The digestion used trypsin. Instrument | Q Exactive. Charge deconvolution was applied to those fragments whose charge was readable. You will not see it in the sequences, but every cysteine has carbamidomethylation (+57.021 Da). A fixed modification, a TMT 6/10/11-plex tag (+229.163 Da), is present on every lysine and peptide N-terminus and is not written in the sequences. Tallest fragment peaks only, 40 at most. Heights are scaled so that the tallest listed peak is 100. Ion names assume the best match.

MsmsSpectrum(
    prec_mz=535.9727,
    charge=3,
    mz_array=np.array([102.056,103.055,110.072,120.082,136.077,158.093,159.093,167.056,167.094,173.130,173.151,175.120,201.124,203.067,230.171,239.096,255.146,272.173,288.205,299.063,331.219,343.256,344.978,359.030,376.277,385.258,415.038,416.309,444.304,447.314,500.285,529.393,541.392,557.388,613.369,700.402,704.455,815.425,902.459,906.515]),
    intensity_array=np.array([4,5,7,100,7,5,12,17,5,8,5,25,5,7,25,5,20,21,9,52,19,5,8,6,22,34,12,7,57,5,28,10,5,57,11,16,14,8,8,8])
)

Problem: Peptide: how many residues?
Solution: 12 residues long.

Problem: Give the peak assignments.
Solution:
imm. F 120.082
b2 444.304
b3 557.388
y3 385.258
y4 500.285
intact tag 230.171
y1 175.120
y2 272.173
y2-17 255.146
b1 331.219
y6 700.402
b4 704.455
y5 613.369
a3 529.393
int(SL-28) 173.130
y8 902.459
b6 906.515
y7 815.425
a2 416.309
int(SD) 203.067
int(SL) 201.124
y1-17 158.093

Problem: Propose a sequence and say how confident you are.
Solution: TLIFSDSLDIPR
Certainty: confident

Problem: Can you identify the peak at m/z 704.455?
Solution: For m/z 704.455, the assignment is b4: the first 4 residues (TLIF), charge 1+.

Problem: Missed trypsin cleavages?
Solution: Missed sites: 0.